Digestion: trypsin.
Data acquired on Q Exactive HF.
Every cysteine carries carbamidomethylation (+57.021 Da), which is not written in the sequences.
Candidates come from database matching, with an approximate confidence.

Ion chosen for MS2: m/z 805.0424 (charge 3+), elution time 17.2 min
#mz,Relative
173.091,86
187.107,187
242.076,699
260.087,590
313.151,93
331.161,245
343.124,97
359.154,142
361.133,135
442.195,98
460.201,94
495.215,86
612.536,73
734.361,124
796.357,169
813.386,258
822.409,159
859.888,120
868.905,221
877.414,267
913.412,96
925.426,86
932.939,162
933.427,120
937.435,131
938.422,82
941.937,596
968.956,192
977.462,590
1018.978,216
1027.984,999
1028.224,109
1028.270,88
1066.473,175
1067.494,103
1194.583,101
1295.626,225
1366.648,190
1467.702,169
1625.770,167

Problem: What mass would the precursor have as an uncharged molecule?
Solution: 2412.105 Da, where the mass equals 3 times (m/z − 1.00728).

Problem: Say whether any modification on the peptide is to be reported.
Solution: None to report.

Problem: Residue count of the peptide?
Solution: It contains 22 residues.

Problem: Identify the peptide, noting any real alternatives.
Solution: GSDVTAEQSATATKEDNERFEK (confidence 0.99)

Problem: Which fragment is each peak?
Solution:
  822.409 y6
  937.435 y7
  1066.473 y8
  1194.583 y9
  1295.626 y10
  1366.648 y11
  1467.702 y12
  734.361 y12(2+)
  1625.770 y14
  813.386 y14(2+)
  877.414 y15(2+)
  941.937 y16(2+)
  977.462 y17(2+)
  1027.984 y18(2+)
  260.087 b3
  359.154 b4
  460.201 b5
  796.357 b16(2+)
  868.905 y15-17(2+)
  932.939 y16-18(2+)
  933.427 y16-17(2+)
  968.956 y17-17(2+)
  1018.978 y18-18(2+)
  242.076 b3-18
  442.195 b5-18
  331.161 a4
  173.091 int(TA)